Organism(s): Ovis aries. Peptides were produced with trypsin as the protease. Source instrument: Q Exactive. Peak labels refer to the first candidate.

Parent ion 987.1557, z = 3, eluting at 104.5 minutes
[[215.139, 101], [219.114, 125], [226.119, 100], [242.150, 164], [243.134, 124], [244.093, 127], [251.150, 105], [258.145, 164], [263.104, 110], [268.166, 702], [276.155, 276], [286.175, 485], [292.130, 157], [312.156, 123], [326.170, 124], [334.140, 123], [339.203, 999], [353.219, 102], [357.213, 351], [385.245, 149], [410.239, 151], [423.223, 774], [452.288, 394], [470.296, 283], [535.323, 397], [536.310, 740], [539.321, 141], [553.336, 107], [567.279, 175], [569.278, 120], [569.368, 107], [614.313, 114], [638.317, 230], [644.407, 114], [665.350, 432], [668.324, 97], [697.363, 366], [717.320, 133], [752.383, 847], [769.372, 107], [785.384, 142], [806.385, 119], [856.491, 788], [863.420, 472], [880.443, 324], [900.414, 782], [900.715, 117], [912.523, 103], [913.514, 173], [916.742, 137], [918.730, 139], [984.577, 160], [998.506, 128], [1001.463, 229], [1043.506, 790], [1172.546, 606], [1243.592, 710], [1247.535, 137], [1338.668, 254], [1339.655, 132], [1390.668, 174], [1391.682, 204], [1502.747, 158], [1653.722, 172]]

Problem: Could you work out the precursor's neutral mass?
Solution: 2958.445 Da, calculated as (m/z − 1.00728) × 3.

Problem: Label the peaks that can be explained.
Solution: y2 +EK 276.155; y3 +F 423.223; y4 +L 536.310; y5 +E 665.350; y6 +S 752.383; y7 +Q 880.443; y8 +Y 1043.506; y9 +E 1172.546; y10 +A 1243.592; y11 +F 1390.668; b3 +VSV 286.175; b4 +V 385.245; b6 +AL 569.368; y2-H2O 258.145; y7-NH3 863.420; b3-H2O 268.166; int(LT) 215.139; int(AF) 219.114; int(EL) 243.134; int(FD) 263.104; int(YQ) 292.130; int(PVE) 326.170; int(AFD) 334.140; int(SVVA) 357.213; int(PSGPVE) 567.279; y11 iso1 1391.682

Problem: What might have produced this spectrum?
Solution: VSVVALTPSGPVEAFDFAEYQSELFEK (99%)

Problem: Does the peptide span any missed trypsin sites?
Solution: Zero.